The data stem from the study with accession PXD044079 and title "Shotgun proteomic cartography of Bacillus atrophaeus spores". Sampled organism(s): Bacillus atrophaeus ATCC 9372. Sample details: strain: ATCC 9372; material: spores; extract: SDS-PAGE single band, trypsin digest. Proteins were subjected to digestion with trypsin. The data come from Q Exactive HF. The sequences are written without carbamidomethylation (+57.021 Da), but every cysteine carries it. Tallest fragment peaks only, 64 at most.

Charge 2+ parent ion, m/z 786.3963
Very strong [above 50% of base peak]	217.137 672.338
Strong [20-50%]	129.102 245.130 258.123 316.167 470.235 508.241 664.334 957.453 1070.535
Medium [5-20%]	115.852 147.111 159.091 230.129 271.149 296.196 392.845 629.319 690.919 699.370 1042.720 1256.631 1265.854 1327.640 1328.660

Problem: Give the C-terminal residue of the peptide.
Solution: Lysine (K).

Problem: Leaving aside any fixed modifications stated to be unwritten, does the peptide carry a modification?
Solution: No modification to report.

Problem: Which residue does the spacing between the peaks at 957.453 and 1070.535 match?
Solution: The residue matching the gap of 113.082 is leucine or isoleucine (L/I), residue mass 113.084.

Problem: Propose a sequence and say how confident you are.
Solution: MIAWLEETKHGEK, firm

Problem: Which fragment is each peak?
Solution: 147.11 -> y1, 470.24 -> y4, 699.37 -> y6, 957.45 -> y8, 1070.54 -> y9, 1256.63 -> y10, 1327.64 -> y11, 664.33 -> y11²⁺, 245.13 -> b2, 316.17 -> b3, 129.10 -> y1-H2O, 217.14 -> a2, 258.12 -> internal AW, 159.09 -> Imm-W

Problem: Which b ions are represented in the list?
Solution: b2 and b3.

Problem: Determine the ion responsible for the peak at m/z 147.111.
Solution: m/z 147.111 is assigned as y1, that is, the last residue (K), charge 1+.